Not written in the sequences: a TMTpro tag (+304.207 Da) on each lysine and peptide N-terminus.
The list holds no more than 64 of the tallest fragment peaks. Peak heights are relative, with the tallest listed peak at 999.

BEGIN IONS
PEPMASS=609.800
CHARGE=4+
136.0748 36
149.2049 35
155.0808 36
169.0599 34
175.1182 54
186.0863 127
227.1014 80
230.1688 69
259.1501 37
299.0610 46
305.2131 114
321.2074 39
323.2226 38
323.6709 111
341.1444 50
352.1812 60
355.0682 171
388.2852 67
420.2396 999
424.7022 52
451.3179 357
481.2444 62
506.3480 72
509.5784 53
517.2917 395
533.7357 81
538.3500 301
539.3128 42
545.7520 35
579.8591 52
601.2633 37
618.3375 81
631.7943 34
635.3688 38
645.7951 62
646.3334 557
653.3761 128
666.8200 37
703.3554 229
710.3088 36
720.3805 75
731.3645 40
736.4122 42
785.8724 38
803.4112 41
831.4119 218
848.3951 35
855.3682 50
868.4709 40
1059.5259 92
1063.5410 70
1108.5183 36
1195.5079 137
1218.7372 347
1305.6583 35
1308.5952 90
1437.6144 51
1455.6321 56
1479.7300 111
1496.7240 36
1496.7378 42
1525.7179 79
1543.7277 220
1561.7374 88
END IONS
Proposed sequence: DPEGQPGGELM[Oxidation]LGGTDSK + an aluminium ion in place of three protons (+23.958 Da) (site open)
Posterior probability: 90%
Peak identities:
* 155.0808 = PG internal
* 186.0863 = GQ internal
* 227.1014 = PE internal
* 305.2131 = whole tag
* 420.2396 = b1
* 451.3179 = y1
* 517.2917 = b2
* 538.3500 = y2
* 618.3375 = a3
* 635.3688 = y3-H2O
* 646.3334 = b3
* 653.3761 = y3
* 703.3554 = b4
* 736.4122 = y4-H2O
* 831.4119 = b5
* 868.4709 = y6
* 1195.5079 = b9
* 1308.5952 = b10
* 1437.6144 = b11-H2O
* 1455.6321 = b11
* 1561.7374 = b13-CH4SO

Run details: The material is from Mus musculus. Conditions of this sample: strain: C57BL/6J; genotype: wild type; mixed in run: ages 6, 15, 24 and 30 months. Digestion enzyme: trypsin. Spectra were acquired on Orbitrap Fusion Lumos.